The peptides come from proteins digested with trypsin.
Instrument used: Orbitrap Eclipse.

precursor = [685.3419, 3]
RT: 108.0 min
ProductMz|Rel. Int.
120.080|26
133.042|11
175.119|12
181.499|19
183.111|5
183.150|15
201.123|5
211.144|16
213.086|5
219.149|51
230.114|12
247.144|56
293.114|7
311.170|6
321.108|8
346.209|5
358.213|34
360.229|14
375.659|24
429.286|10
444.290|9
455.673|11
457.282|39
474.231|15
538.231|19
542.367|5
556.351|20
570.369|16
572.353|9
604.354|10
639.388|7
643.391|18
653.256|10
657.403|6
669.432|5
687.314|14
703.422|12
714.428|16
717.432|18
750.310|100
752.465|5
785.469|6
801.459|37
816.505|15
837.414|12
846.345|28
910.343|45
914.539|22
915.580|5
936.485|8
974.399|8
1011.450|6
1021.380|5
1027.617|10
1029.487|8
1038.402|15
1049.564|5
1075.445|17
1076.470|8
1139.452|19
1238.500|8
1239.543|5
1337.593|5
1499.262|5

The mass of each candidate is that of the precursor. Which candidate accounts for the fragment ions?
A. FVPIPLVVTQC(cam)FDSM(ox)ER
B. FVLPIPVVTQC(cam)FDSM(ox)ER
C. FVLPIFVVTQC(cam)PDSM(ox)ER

Candidate C.

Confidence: 99%
Labelled peaks:
mz,ion
120.080,Imm-F
133.042,Imm-C(cam)
175.119,y1
183.150,internal LP-CO
201.123,internal VT
211.144,internal LP
213.086,internal PD
219.149,a2
230.114,internal TQ
247.144,b2
358.213,internal PIF
360.229,b3
375.659,y6^2
429.286,a4
455.673,y7^2
457.282,b4
474.231,y4-CH4SO
538.231,y4
556.351,internal PIFVV
570.369,b5
653.256,y5
657.403,internal PIFVVT
717.432,b6
750.310,y6
816.505,b7
846.345,y7-CH4SO
910.343,y7
915.580,b8
974.399,y8-CH4SO
1021.380,y8-NH3
1038.402,y8
1075.445,y9-CH4SO
1139.452,y9
1238.500,y10
1337.593,y11
Apparently also in the isolation window: GSVDSANADVLLLSAAQGVLR [z=3] - y5 572.353, y6 643.391, y7 714.428, y8 801.459, y9 914.539, b11 1029.487